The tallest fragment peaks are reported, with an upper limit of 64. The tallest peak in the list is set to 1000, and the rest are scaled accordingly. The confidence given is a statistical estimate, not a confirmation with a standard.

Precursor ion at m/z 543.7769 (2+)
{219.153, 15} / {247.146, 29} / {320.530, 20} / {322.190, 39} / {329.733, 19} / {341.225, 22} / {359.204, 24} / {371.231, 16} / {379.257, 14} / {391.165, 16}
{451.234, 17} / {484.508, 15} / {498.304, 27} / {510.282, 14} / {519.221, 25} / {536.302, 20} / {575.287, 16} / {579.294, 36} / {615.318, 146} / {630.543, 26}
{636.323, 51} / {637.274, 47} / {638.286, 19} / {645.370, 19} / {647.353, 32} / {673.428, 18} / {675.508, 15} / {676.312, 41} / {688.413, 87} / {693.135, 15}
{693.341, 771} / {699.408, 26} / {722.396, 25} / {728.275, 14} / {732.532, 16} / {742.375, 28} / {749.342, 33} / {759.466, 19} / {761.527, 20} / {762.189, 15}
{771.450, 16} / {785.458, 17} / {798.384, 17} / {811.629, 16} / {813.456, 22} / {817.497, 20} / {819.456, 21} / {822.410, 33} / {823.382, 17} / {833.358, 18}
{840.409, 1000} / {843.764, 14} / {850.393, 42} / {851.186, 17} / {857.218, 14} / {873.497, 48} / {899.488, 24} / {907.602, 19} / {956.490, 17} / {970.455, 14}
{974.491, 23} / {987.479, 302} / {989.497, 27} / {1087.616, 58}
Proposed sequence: VFFGGQEFR
Confidence: firm, 99%
Also possible: -
Modifications: none; Monoisotopic mass: 1085.5294 Da; Error: +9.0 ppm; Bonds covered: 7 of 8; Organism: Mus musculus; Residues the ladder does not order: F8-R9
Fragment ions:
219.153 a2
247.146 b2
322.190 y2
451.234 b4
579.294 y4
636.323 b6
676.312 y6-NH3
693.341 y6
822.410 y7-H2O
823.382 y7-NH3
840.409 y7
970.455 y8-NH3
987.479 y8

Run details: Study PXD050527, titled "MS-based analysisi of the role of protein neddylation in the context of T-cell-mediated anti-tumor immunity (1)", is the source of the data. Taxon: Mus musculus. Proteins resolved by SDS-PAGE (4-12% Bis-Tris), SYPRO Ruby stained; each lane reduced, alkylated and in-gel trypsin digested; peptides analysed by LC-MS/MS on a timsTOF Pro. Digested with trypsin. Mass spectrometer used: timsTOF Pro.